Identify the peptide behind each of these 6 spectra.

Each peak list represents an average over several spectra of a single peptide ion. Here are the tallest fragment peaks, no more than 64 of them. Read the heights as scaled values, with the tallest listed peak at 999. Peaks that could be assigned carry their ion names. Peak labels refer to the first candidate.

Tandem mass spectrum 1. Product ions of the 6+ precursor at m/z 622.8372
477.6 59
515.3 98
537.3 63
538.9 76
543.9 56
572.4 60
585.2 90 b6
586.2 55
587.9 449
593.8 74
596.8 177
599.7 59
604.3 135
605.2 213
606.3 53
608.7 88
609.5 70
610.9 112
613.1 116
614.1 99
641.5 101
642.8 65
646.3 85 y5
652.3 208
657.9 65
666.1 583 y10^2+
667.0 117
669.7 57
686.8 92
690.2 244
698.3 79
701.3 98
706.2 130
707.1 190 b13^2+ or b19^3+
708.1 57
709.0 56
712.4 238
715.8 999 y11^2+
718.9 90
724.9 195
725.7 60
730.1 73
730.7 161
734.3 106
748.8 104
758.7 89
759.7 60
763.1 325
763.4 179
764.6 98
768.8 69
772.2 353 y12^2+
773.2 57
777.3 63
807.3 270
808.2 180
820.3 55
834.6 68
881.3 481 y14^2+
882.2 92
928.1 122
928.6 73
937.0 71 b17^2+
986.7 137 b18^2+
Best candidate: GTQGKIVDLMKQLDEDTVFALVNYIFFKGKWK (prob. 90%)
PTMs: none; Monoisotopic mass: 3730.9797 Da

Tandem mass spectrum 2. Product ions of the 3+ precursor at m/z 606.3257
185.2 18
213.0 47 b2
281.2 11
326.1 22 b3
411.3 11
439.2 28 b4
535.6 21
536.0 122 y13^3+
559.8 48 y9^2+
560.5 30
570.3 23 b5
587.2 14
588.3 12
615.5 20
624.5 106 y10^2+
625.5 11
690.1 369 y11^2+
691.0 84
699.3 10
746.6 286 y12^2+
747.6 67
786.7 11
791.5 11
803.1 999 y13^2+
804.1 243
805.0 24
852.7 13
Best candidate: LVILMEPFDDALRER (prob. 90%)
PTMs: none; Monoisotopic mass: 1815.9553 Da

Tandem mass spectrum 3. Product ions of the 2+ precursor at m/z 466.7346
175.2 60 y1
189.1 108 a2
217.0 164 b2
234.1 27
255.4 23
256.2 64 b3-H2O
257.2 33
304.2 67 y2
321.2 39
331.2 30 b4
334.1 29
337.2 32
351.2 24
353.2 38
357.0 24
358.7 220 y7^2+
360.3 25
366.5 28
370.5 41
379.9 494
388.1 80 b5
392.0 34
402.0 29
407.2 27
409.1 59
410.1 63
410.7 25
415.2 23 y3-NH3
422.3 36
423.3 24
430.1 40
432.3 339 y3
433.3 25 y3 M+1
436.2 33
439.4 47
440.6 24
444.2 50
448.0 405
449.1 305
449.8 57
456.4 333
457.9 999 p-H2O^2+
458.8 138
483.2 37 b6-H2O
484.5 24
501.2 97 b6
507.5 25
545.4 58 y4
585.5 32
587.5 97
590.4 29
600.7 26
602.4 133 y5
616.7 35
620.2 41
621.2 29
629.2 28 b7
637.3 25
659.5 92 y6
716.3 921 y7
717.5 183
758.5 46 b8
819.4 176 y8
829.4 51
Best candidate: LCGGGIQER (prob. 99%)
PTMs: none; Monoisotopic mass: 931.4546 Da

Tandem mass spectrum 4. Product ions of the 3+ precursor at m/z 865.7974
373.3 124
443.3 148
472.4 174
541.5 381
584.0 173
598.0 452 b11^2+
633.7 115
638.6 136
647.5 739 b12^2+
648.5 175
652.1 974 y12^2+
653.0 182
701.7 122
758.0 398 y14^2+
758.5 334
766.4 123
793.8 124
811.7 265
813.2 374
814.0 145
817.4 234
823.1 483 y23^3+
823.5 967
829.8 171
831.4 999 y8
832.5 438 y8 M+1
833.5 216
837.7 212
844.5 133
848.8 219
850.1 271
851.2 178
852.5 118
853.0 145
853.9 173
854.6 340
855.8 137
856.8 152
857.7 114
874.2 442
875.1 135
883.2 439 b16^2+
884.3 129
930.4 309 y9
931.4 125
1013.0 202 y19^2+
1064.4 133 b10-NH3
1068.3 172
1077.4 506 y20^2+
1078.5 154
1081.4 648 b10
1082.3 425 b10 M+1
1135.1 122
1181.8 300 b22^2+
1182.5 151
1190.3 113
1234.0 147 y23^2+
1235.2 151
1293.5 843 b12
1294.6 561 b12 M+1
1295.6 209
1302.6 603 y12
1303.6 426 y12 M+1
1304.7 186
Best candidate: KAQDEGHLSDIVPFKVPGKDTVSK (prob. 90%)
PTMs: none; Monoisotopic mass: 2594.3704 Da

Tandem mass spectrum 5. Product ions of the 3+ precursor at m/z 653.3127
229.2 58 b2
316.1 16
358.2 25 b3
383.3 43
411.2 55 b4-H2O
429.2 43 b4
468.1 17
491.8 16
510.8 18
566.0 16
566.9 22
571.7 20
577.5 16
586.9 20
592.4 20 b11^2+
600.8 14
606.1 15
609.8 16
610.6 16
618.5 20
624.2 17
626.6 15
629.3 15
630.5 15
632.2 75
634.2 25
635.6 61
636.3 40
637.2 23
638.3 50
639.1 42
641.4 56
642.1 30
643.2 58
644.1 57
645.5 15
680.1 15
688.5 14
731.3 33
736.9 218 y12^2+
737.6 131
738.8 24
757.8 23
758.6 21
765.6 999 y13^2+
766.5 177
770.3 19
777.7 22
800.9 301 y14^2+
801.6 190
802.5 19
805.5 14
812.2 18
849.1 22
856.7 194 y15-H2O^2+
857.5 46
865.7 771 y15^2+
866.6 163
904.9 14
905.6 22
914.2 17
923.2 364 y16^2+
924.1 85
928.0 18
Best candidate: IDEAGPLNDEELEEKEK (prob. 99%)
PTMs: none; Monoisotopic mass: 1956.9164 Da

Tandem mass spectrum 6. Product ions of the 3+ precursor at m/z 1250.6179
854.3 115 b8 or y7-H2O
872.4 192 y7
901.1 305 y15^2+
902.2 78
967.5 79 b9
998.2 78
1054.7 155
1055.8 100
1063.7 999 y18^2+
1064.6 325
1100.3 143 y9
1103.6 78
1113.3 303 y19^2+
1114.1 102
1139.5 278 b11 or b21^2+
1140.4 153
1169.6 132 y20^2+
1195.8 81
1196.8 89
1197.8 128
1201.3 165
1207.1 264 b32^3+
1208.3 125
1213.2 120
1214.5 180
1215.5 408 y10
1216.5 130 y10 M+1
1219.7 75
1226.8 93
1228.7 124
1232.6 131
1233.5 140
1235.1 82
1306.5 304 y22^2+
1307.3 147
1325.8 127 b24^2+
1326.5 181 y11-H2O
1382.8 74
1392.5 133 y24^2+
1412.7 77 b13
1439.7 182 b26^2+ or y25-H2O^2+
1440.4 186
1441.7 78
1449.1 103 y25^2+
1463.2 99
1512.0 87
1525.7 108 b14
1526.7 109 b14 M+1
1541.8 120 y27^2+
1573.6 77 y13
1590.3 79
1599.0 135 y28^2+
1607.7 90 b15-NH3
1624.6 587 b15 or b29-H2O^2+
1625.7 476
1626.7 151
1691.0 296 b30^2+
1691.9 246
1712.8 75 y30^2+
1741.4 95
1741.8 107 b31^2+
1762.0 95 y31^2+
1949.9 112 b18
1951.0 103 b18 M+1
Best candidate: KVVNLNGELGDSWIVPLDNLTKEDLDEEEDTHL (prob. 99%)
PTMs: none; Monoisotopic mass: 3748.8319 Da

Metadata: Organism of origin: Rattus norvegicus. Peptides were fragmented with CID. Fragment tolerance: 0.5 m/z.